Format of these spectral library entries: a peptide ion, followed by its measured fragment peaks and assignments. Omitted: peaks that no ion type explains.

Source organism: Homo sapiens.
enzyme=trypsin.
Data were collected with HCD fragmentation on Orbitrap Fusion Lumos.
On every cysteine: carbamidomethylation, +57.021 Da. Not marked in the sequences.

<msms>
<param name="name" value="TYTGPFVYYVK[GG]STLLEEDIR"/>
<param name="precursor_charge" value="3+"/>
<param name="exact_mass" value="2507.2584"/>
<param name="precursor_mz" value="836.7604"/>
<MZ>237.123 265.118 288.203 532.277 661.320 774.400 887.485 1075.565 1122.593 1317.706 1416.751 1579.853 1742.882</MZ>
<rel>100.0 19.9 35.5 15.0 16.8 37.3 27.5 55.3 18.0 18.0 25.6 28.4 24.1</rel>
<ann>"a2" "b2" "y2" "y4" "y5" "y6" "y7" "y9" "y18 2+" "y10" "y11" "y12" "y13"</ann>
</msms>
Probability: 0.99

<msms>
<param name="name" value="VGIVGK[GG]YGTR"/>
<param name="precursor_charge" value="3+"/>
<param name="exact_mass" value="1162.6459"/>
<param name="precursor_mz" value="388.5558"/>
<MZ>129.102 136.075 143.117 157.097 171.113 175.119 270.181 276.166 300.166 327.203 333.188 369.700 399.236 479.228 496.253 738.390 795.412 894.480</MZ>
<rel>73.5 14.9 51.7 14.5 24.5 23.6 17.7 6.0 7.9 6.0 44.8 12.1 10.9 7.1 92.8 35.3 100.0 45.5</rel>
<ann>"a2" "imm Y" "internal GI-CO" "b2" "internal GI" "y1" "b3" "y2" "internal GK[GG]" "internal GIVG" "y3" "y5 2+" "internal VGK[GG]" "y4-NH3" "y4" "y5" "y6" "y7"</ann>
</msms>
Probability: 0.99

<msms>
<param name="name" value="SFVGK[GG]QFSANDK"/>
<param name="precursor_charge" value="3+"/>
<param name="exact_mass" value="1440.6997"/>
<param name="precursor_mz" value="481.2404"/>
<MZ>129.102 130.086 147.112 207.113 235.108 262.138 376.185 399.234 447.220 498.252 534.255 681.319 792.363 809.376</MZ>
<rel>37.7 10.7 19.9 100.0 30.7 13.6 13.8 13.5 12.8 11.7 27.6 30.8 17.9 21.4</rel>
<ann>"y1-H2O" "y1-NH3" "y1" "a2" "b2" "y2" "y3" "internal VGK[GG]" "y4" "b8 2+" "y5" "y6" "y7-NH3" "y7"</ann>
</msms>
Probability: 0.99

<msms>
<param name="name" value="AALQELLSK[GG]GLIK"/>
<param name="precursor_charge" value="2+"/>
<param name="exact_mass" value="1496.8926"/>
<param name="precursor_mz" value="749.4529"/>
<MZ>129.102 147.112 242.150 256.165 258.106 260.197 384.222 430.302 496.235 612.868 613.362 672.444 759.472 872.558 985.643 1114.683 1225.715 1242.735</MZ>
<rel>11.3 27.9 24.6 19.0 13.1 21.8 14.5 33.7 12.8 19.3 27.4 22.0 93.1 66.7 66.7 100.0 18.5 47.9</rel>
<ann>"y1-H2O" "y1" "internal LQ" "b3" "internal QE" "y2" "b4" "y4" "b5-NH3" "y10-H2O 2+" "y10-NH3 2+" "y5" "y6" "y7" "y8" "y9" "y10-NH3" "y10"</ann>
</msms>
Probability: 0.99